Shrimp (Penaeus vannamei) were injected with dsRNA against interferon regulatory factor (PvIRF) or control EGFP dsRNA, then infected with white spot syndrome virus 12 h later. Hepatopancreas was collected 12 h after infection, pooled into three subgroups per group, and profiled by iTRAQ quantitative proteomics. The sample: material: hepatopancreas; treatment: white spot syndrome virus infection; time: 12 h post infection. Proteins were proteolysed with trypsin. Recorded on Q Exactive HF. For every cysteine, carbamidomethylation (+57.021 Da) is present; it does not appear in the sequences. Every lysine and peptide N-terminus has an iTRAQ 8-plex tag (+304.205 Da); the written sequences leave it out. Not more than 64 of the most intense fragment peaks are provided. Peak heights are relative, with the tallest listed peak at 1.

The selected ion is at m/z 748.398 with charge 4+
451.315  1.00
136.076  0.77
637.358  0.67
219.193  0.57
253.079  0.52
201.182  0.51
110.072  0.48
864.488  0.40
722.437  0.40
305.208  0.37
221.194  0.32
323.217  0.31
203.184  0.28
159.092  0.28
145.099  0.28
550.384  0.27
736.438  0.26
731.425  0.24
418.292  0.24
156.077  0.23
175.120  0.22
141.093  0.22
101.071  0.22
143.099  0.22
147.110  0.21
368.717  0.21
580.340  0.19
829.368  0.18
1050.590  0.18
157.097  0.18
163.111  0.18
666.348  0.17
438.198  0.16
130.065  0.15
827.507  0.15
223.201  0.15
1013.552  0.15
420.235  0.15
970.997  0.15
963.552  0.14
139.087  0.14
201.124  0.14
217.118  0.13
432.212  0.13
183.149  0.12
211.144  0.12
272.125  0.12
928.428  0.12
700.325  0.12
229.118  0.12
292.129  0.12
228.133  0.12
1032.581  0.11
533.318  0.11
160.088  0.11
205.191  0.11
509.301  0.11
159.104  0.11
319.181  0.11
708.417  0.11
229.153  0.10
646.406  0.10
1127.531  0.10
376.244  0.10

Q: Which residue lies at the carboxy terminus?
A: K (lysine).

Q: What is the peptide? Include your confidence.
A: GFAGVQVSPPNEYVEVYQGDVK, probability 99%

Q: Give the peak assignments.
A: 451.32 y1, 136.08 Imm-Y, 637.36 b4, 864.49 b6, 722.44 y4, 550.38 y2, 736.44 b5, 101.07 Imm-Q, 580.34 b3, 1050.59 b8, 438.20 internal PPNE, 1013.55 y6, 971.00 y14^2, 963.55 b7, 272.13 internal GDV, 700.33 internal PPNEYV, 228.13 internal AGV, 1032.58 b8-H2O, 509.30 b2

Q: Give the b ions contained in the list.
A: b2, b3, b4, b5, b6, b7 and b8.

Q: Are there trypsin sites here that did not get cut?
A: Zero missed sites.

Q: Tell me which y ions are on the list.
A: y1, y2, y4, y6 and y14.